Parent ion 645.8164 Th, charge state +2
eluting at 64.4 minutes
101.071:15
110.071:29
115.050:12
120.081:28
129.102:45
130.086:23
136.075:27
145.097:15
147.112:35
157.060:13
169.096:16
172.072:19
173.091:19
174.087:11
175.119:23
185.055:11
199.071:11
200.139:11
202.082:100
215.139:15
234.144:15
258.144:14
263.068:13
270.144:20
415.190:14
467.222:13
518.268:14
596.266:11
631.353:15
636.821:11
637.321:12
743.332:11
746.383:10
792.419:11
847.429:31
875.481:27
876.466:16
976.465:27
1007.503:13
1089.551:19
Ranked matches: {"SNLETDLHFSK": "90%"}
PTMs: none
Theoretical neutral mass: 1289.6252 Da
Error: -5.4 ppm
Intensity explained: 57%
Protein: SLC37A1_2 (MEDL_52844, A0A8S3UAH7)
Protein positions: 36-46
Species: Mytilus edulis
Neutral mass: 1289.618 Da
Order taken from the database: S1-N2, H8-F9
Ions assigned:
110.071 → imm. H
120.081 → imm. F
129.102 → y1-H2O+
130.086 → y1-NH3+
147.112 → y1+
174.087 → a2+
185.055 → b2-NH3+
202.082 → b2+
234.144 → y2+
467.222 → TDLH internal
518.268 → y4+
631.353 → y5+
636.821 → precursor-H2O++
637.321 → precursor-H2O++ isotope
746.383 → y6+
847.429 → y7+
976.465 → y8+
1089.551 → y9+

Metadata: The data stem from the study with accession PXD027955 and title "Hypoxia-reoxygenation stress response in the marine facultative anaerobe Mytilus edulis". This one is from Mytilus edulis. Sample details: material: digestive gland mitochondria; extract: phosphoprotein enrichment; treatment: normoxic control. enzyme=trypsin. Acquisition was done on Q Exactive.